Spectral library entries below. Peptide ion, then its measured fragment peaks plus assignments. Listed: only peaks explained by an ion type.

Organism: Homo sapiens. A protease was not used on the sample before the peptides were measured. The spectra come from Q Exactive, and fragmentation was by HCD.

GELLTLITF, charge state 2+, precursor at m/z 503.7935
74.061 = 35 (immonium T)
86.097 = 100 (immonium L/I)
120.081 = 44 (immonium F)
159.076 = 22 (a2)
166.086 = 72 (y1)
187.071 = 27 (b2)
267.134 = 65 (y2)
300.154 = 25 (b3)
496.278 = 14 (b5-H2O)
609.359 = 14 (b6-H2O)
627.367 = 10 (b6)
Estimated confidence: 0.99

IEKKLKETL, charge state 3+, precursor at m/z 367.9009
84.045 = 5 (immonium E-H2O)
84.081 = 9 (immonium K-NH3)
86.097 = 100 (immonium L/I)
102.055 = 5 (immonium E)
132.102 = 17 (y1)
203.102 = 2 (internal-ET-CO)
213.087 = 2 (internal-ET-H2O)
215.139 = 9 (a2)
231.097 = 1 (internal-ET)
233.149 = 4 (y2)
243.134 = 5 (b2)
361.899 = 3 (parent-H2O+++)
430.286 = 6 (y7++)
476.795 = 8 (b8-H2O++)
481.317 = 2 (b4-H2O)
485.801 = 26 (b8++)
490.290 = 2 (y4)
494.807 = 13 (y8++)
499.322 = 2 (b4)
603.376 = 3 (y5)
731.467 = 5 (y6)
Estimated confidence: 0.98

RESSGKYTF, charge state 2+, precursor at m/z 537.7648
84.045 = 3 (immonium E-H2O)
84.081 = 28 (immonium K-NH3)
120.081 = 13 (immonium F)
136.076 = 67 (immonium Y)
166.086 = 26 (y1)
186.123 = 3 (internal-GK)
237.123 = 16 (internal-YT-CO)
249.122 = 10 (y2-H2O)
265.118 = 31 (internal-YT)
267.134 = 99 (y2)
286.150 = 3 (b2)
323.169 = 12 (b6++)
342.674 = 7 (y6-H2O++)
395.696 = 81 (b7-H2O++)
404.701 = 55 (b7++)
412.186 = 9 (y3-H2O)
430.195 = 4 (y3)
432.223 = 3 (a4)
446.219 = 32 (b8-H2O++)
455.225 = 93 (b8++)
460.215 = 4 (b4)
517.237 = 23 (b5)
528.757 = 50 (parent-H2O++)
628.305 = 4 (b6-NH3)
645.331 = 100 (b6)
780.400 = 25 (a7)
790.384 = 15 (b7-H2O)
808.395 = 56 (b7)
Estimated confidence: 0.99

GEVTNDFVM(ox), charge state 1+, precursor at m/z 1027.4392
72.081 = 26 (immonium V)
120.081 = 17 (immonium F)
166.053 = 87 (y1)
187.071 = 22 (b2)
201.124 = 24 (y2-CH4SO)
265.122 = 100 (y2)
286.139 = 42 (b3)
331.125 = 47 (internal-TND)
362.169 = 23 (internal-DFV)
369.178 = 18 (b4-H2O)
377.145 = 53 (internal-NDF)
387.188 = 32 (b4)
412.189 = 56 (y3)
430.192 = 34 (internal-VTND)
476.212 = 31 (internal-NDFV)
478.192 = 32 (internal-TNDF)
527.217 = 25 (y4)
577.261 = 49 (y5-CH4SO)
598.246 = 35 (b6-H2O)
599.232 = 64 (b6-NH3)
616.256 = 40 (b6)
641.257 = 16 (y5)
735.331 = 19 (a7)
742.307 = 21 (y6)
745.316 = 38 (b7-H2O)
746.299 = 62 (b7-NH3)
763.325 = 49 (b7)
844.386 = 19 (b8-H2O)
845.366 = 26 (b8-NH3)
862.390 = 29 (b8)
Estimated confidence: 0.99

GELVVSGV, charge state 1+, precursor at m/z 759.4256
72.081 = 49 (immonium V)
86.097 = 100 (immonium L/I)
187.071 = 19 (b2)
262.141 = 13 (y3)
286.177 = 11 (internal-VVS)
300.155 = 95 (b3)
343.196 = 11 (y4-H2O)
361.209 = 15 (y4)
371.229 = 34 (a4)
399.223 = 90 (b4)
498.295 = 20 (b5)
585.333 = 10 (b6)
624.334 = 14 (b7-H2O)
642.344 = 13 (b7)
741.417 = 13 (parent-H2O)
Estimated confidence: 0.99

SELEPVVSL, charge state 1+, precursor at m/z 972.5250
70.066 = 30 (immonium P)
72.081 = 24 (immonium V)
86.097 = 68 (immonium L/I)
217.082 = 27 (b2)
318.203 = 13 (y3)
330.166 = 27 (b3)
459.208 = 31 (b4)
514.324 = 100 (y5)
655.327 = 31 (b6)
754.393 = 20 (b7)
Estimated confidence: 0.99